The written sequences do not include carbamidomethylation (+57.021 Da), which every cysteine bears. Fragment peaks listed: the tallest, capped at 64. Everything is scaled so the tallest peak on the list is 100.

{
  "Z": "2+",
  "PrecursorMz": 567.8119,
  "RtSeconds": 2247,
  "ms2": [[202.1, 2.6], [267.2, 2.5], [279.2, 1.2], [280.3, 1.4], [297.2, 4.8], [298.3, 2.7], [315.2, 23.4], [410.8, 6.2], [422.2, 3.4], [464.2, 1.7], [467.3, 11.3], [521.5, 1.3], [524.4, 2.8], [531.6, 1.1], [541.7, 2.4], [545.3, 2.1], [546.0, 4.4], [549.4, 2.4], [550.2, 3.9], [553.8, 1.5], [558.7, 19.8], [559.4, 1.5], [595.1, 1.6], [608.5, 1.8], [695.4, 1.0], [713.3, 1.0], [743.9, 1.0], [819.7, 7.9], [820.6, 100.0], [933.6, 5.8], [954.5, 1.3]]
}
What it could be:
  NSLPDSVQIR[+6.0201] 99%
Monoisotopic mass: 1133.6136 Da | Precursor mass error: -3.8 ppm | Bond coverage: 3 of 9 | Protein match: Eukaryotic translation initiation factor 6 (Eif6, O55135) | Location: 86-95 | Taxon: Mus musculus
What each peak is: 202.1 b2, 297.2 b3-H2O, 315.2 b3, 410.8 y7^2, 467.3 y8^2, 558.7 p-H2O^2, 695.4 b7-H2O, 820.6 y7, 933.6 y8, 954.5 b9

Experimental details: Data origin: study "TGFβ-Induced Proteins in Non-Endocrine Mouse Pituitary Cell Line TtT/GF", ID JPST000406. Sample: Mus musculus. Recorded for this sample: strain: TtT/GF; material: cultured cells; silac mix: vehicle (light) and TGFβ (heavy); fraction: fraction 8. The proteins had been digested by trypsin. MS/MS acquired on LTQ Orbitrap. Fragment masses are of low resolution, good to about 0.5 m/z.